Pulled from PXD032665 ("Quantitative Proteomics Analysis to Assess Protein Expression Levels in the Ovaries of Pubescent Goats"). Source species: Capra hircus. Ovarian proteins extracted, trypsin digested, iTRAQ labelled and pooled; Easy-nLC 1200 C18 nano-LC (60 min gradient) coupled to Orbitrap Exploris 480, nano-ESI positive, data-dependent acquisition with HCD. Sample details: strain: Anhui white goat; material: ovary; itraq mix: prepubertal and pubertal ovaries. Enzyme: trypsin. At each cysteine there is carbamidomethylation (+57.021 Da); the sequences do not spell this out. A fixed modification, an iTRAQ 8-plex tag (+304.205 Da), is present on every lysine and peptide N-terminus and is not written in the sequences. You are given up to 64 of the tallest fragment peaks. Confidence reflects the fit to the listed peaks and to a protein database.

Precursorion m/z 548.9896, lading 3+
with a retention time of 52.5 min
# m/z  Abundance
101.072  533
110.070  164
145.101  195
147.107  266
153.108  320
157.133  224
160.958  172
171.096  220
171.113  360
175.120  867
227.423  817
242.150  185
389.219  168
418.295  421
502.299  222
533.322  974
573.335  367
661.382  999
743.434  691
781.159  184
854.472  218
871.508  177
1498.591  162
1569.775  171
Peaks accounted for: 175.120 is y1, 389.219 is y3, 502.299 is y4, 573.335 is y5, 743.434 is y7, 871.508 is y8, 418.295 is b1, 533.322 is b2, 661.382 is b3, 854.472 is y8-NH3, 171.113 is internal GL, 242.150 is internal QL, 101.072 is immonium Q
Assignment: LDQLQGLALVDR
Probability correct: 99%
Chemical formula: C65[13C]7H125N20[15N]O22
Theoretical neutral mass: 1643.9513 Da
Precursor mass error: -2.6 ppm
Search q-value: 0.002
Precursor neutral mass: 1643.947 Da
Order not shown by the fragments: G6-L7, V10-D11